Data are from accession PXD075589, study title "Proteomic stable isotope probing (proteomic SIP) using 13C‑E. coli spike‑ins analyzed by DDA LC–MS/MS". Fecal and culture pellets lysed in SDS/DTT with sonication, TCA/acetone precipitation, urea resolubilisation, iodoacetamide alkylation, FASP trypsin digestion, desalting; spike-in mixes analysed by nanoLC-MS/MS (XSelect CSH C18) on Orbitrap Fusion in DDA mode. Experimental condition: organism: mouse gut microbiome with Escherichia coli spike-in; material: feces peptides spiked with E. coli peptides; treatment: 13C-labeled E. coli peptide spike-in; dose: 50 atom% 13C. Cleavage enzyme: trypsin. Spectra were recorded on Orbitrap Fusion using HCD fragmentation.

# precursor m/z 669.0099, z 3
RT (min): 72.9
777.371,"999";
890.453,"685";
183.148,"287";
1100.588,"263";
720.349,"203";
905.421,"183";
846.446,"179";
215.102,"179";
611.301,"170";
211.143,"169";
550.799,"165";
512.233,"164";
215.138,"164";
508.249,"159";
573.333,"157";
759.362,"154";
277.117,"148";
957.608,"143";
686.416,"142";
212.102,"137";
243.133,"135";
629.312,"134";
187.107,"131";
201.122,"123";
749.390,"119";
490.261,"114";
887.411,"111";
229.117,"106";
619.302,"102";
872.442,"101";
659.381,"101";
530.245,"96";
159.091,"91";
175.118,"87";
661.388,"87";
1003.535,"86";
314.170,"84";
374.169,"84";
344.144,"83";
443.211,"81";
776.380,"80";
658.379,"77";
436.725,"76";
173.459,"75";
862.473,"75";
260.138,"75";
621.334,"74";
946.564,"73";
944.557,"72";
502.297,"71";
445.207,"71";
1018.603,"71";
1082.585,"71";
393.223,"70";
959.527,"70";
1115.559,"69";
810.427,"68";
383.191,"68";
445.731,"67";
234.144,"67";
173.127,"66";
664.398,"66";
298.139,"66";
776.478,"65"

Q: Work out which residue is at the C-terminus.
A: Lysine, K.

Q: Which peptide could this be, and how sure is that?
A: VDVESVFEPIIGTEQQSK
Estimated confidence: 0.99

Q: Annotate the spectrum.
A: 234.144 (y2); 490.261 (y4); 619.302 (y5); 720.349 (y6); 777.371 (y7); 890.453 (y8); 445.731 (y8^2+); 1003.535 (y9); 1100.588 (y10); 550.799 (y10^2+); 215.102 (b2); 314.170 (b3); 443.211 (b4); 530.245 (b5); 629.312 (b6); 776.380 (b7); 905.421 (b8); 1115.559 (b10); 759.362 (y7-18); 872.442 (y8-18); 436.725 (y8-18^2+); 1082.585 (y10-18); 512.233 (b5-18); 611.301 (b6-18); 887.411 (b8-18); 187.107 (a2); 183.148 (internal PI-28); 201.122 (internal VE-28); 211.143 (internal PI); 229.117 (internal VE); 277.117 (internal FE); 344.144 (internal DVE); 374.169 (internal FEP)